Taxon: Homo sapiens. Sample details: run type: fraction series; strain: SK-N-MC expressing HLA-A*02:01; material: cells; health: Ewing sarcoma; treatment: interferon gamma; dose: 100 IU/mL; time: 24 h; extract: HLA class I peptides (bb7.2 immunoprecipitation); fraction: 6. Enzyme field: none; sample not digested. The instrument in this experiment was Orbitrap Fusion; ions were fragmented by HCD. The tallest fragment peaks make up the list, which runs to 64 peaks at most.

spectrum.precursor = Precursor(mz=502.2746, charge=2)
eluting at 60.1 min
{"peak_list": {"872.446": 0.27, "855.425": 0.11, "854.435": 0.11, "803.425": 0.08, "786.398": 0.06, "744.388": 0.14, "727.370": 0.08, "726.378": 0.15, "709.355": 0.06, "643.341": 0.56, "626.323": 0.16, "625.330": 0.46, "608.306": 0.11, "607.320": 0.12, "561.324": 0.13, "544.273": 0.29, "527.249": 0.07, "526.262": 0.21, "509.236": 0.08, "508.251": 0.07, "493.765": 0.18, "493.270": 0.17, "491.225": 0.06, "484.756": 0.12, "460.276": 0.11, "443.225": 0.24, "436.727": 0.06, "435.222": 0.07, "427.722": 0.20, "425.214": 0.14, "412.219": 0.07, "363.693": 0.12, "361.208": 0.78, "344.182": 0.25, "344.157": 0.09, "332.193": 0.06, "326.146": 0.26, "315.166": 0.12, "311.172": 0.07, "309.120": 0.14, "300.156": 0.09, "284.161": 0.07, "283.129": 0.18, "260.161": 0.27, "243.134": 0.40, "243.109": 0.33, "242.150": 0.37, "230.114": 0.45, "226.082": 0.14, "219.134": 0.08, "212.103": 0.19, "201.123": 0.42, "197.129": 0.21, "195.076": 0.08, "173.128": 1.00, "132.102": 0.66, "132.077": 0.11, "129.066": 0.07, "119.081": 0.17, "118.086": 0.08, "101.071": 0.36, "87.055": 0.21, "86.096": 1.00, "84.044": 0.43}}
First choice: SLNQTVTQL - 0.99
PTMs: none
Theoretical neutral mass: 1002.5346 Da
Intensity explained: 79%
From protein: Kinectin (KTN1, Q86UP2)
Location: 1327-1335
Organism: Homo sapiens
Explained peaks:
84.044  imm(Q-NH3)
86.096  imm(L/I)
87.055  imm(N)
101.071  imm(Q)
132.102  y1+
173.128  a2+
201.123  b2+
212.103  int. QT-H2O
230.114  int. QT
242.150  y2-H2O+
243.109  int. NQ
243.134  y2-NH3+
260.161  y2+
315.166  b3+
326.146  int. NQT-H2O
344.157  int. NQT
344.182  y3-NH3+
361.208  y3+
425.214  b4-H2O+
443.225  b4+
460.276  y4+
493.270  precursor-H2O++
493.765  precursor-NH3++
526.262  b5-H2O+
527.249  b5-NH3+
544.273  b5+
561.324  y5+
625.330  b6-H2O+
643.341  b6+
726.378  b7-H2O+
744.388  b7+
786.398  y7-NH3+
803.425  y7+
854.435  b8-H2O+
855.425  b8-NH3+
872.446  b8+